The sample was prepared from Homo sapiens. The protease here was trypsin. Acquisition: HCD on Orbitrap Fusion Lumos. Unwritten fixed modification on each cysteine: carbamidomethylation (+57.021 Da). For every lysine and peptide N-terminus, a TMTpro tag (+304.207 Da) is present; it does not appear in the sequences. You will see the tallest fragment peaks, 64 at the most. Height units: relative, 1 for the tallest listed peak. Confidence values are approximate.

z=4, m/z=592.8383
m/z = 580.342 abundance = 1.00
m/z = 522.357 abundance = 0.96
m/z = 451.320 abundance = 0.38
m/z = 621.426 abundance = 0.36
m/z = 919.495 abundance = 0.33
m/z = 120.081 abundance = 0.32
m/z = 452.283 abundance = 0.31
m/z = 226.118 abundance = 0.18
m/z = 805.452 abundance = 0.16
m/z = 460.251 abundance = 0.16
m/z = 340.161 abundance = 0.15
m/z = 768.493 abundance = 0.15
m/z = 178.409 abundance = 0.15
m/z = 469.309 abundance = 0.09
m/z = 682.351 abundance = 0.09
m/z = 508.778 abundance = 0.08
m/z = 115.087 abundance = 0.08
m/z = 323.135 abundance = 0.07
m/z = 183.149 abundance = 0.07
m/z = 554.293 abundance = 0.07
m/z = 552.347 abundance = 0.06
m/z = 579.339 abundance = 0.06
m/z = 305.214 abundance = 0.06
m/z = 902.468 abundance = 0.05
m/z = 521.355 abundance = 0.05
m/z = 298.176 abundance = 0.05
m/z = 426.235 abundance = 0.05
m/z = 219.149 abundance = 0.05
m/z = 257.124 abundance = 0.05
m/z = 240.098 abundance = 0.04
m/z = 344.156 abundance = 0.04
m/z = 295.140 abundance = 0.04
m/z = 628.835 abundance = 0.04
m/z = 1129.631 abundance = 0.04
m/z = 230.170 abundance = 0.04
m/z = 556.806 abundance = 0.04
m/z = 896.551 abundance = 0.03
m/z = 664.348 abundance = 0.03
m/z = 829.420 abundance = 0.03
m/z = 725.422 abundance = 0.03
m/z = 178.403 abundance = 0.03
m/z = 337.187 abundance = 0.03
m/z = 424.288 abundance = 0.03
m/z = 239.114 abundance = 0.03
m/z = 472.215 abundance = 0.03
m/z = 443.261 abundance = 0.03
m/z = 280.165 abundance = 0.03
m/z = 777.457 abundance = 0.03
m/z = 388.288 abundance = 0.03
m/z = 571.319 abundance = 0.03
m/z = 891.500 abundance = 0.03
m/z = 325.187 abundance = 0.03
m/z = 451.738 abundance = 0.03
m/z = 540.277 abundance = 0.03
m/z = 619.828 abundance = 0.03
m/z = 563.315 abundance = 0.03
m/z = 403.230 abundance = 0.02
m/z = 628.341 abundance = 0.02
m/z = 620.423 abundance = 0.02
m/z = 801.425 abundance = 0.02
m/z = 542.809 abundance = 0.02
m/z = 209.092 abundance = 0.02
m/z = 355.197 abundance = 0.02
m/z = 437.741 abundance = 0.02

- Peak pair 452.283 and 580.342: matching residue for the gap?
  The match is glutamine (Q): gap 128.059, residue mass 128.059.

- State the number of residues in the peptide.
  Its length is 16 residues.

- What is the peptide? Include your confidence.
  FQPQNPLSGAQQFVAK - 0.99

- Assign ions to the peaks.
  y(1) (451.320) | y(2) (522.357) | y(3) (621.426) | y(4) (768.493) | y(5) (896.551) | y(11)++ (725.422) | b(1) (452.283) | b(2) (580.342) | b(4) (805.452) | b(5) (919.495) | b(7) (1129.631) | b(2)-NH3 (563.315) | b(5)-NH3 (902.468) | a(1) (424.288) | a(2) (552.347) | a(4) (777.457) | a(5) (891.500) | internal QP (226.118) | internal QQ (257.124) | internal PLS-H2O (280.165) | internal PLS (298.176) | internal NPL (325.187) | internal PQN (340.161) | internal SGAQ (344.156) | internal PLSG (355.197) | internal PLSGA (426.235) | internal PLSGAQ (554.293) | immonium F (120.081) | cleaved tag (305.214)

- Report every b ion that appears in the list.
  b1, b2, b4, b5 and b7.

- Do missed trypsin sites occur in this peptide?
  No missed sites.